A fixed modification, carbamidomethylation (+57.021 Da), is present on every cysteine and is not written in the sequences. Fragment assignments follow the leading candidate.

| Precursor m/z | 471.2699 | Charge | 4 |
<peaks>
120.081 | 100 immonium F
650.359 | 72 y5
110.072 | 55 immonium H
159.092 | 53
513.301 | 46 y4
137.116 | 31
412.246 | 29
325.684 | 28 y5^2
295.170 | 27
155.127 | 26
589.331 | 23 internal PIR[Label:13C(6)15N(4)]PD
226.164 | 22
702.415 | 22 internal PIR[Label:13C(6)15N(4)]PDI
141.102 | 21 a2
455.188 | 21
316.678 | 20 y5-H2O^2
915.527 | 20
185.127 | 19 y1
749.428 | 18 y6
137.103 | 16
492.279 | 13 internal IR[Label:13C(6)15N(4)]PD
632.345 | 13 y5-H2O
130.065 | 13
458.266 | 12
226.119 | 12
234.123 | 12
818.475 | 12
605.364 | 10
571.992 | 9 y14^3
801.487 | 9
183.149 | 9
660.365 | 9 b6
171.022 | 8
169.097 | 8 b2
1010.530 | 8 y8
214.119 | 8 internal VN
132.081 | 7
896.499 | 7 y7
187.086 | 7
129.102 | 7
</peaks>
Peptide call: APIR[Label:13C(6)15N(4)]PDIVNFVHTNLR[Label:13C(6)15N(4)] (99%)
Modifications: a heavy SILAC label on R4 and a heavy SILAC label on R16; Calculated monoisotopic mass: 1881.0488 Da; Precursor mass error: +0.9 ppm; Share of listed intensity explained: 58%; Bonds covered: 8 of 15; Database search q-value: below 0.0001; Source protein: Large ribosomal subunit protein uL4 (RPL4, P36578); Measured neutral mass: 1881.050 Da

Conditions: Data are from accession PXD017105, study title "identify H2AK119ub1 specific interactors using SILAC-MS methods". Taxon: Homo sapiens. Recorded for this sample: strain: HEK293T; material: nuclear extract pull-down; extract: mononucleosome pull-down, in-gel digest; bait: H2AK119ub1 mononucleosome and unmodified H2A mononucleosome mixed. Proteins were subjected to digestion with trypsin. The instrument was Q Exactive, and the fragmentation method was HCD.